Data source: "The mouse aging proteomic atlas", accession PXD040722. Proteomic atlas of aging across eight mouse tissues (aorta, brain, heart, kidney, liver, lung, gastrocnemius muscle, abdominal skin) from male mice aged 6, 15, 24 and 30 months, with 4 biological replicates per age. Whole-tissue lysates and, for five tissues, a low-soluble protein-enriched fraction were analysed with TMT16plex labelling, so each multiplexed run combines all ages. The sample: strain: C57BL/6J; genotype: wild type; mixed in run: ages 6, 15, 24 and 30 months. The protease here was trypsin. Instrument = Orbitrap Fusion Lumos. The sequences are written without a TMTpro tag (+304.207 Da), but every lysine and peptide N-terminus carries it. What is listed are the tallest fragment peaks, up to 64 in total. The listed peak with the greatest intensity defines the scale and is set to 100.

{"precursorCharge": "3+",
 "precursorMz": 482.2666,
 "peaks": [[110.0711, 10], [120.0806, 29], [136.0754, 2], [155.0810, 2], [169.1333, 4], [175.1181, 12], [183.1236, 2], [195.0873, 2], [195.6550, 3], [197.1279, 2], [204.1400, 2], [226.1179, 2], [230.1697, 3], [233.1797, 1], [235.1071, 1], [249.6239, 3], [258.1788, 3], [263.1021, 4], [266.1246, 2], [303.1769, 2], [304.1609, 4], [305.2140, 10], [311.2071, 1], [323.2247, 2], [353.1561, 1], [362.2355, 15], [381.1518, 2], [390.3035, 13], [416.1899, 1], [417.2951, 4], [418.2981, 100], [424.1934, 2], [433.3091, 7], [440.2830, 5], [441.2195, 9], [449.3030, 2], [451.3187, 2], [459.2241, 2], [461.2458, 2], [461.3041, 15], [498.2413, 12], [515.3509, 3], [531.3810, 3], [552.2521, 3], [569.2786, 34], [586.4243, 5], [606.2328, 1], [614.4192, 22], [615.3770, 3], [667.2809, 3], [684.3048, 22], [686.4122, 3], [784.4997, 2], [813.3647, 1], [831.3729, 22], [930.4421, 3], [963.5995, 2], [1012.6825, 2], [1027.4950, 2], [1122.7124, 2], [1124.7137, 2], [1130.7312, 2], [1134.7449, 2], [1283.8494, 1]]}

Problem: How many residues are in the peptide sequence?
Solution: Residue count: 10.

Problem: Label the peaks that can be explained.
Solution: 110.0711 is imm(H); 120.0806 is imm(F); 169.1333 is int PV-CO; 175.1181 is y1; 195.0873 is int GH; 197.1279 is int PV; 235.1071 is int FD-CO; 249.6239 is y4^2; 263.1021 is int FD; 266.1246 is int AGH; 304.1609 is y2; 305.2140 is tag ion; 381.1518 is int DAGH; 390.3035 is a1; 416.1899 is y7^2; 418.2981 is b1; 424.1934 is y3-NH3; 441.2195 is y3; 459.2241 is int PVFD; 498.2413 is y4; 515.3509 is b2; 552.2521 is y5-NH3; 569.2786 is y5; 586.4243 is a3; 614.4192 is b3; 667.2809 is y6-NH3; 684.3048 is y6; 813.3647 is y7-H2O; 831.3729 is y7; 930.4421 is y8; 1027.4950 is y9

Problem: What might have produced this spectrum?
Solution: IPVFDAGHER 99%

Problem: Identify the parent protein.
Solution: DNA methyltransferase 1-associated protein 1 (Dmap1, Q9JI44), residues 215 to 224.

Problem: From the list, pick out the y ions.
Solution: y1, y2, y3, y4, y5, y6, y7, y8 and y9.